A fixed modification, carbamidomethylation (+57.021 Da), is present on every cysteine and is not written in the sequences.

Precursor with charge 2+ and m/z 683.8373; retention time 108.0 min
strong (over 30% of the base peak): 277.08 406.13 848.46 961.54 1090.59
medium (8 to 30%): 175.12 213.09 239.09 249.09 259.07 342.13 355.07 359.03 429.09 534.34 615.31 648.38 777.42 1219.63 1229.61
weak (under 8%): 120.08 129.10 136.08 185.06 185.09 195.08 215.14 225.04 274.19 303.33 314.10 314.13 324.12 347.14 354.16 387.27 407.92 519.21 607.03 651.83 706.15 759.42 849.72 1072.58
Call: M(ox)EEIAENFIVR (99%)
Mods: oxidation on M1; Molecular formula: C59H95N15O20S; Theoretical neutral mass: 1365.6599 Da; Error: +0.1 ppm; Explained intensity: 77%; Bond coverage: 10 of 10; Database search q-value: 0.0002; Source protein: Uridylate kinase (pyrH, B9L8H4); Location: 107-117
Ion assignments:
* 175.12 = y1
* 274.19 = y2
* 387.27 = y3
* 534.34 = y4
* 648.38 = y5
* 777.42 = y6
* 848.46 = y7
* 961.54 = y8
* 1090.59 = y9
* 1219.63 = y10
* 277.08 = b2
* 406.13 = b3
* 519.21 = b4
* 759.42 = y6-18
* 1072.58 = y9-18
* 213.09 = b2-64
* 259.07 = b2-18
* 342.13 = b3-64
* 249.09 = a2
* 651.83 = p-64(2+)
* 120.08 = imm(F)

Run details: Organism: Nautilia sp. PV-1. The study examines how hydrostatic pressure affects protein expression in a piezophilic, thermophilic, chemolithoautotrophic deep-sea vent bacterium. Cells were grown in a high-pressure continuous culture at high pressure (20 MPa) and low pressure, and in low-pressure batch culture, and compared by label-free spectral-counting proteomics with two biological and two technical replicates. Cells lysed in Laemmli buffer with sonication and urea, SDS-PAGE gel bands trypsin-digested, peptides desalted on a precolumn and separated on a 75 µm nano column; label-free spectral counting on Q Exactive HF with nanoelectrospray. Recorded for this sample: strain: PV-1; material: cells; genome: NZ_CP026530. Proteins were cut into peptides with trypsin. Instrument = Q Exactive HF.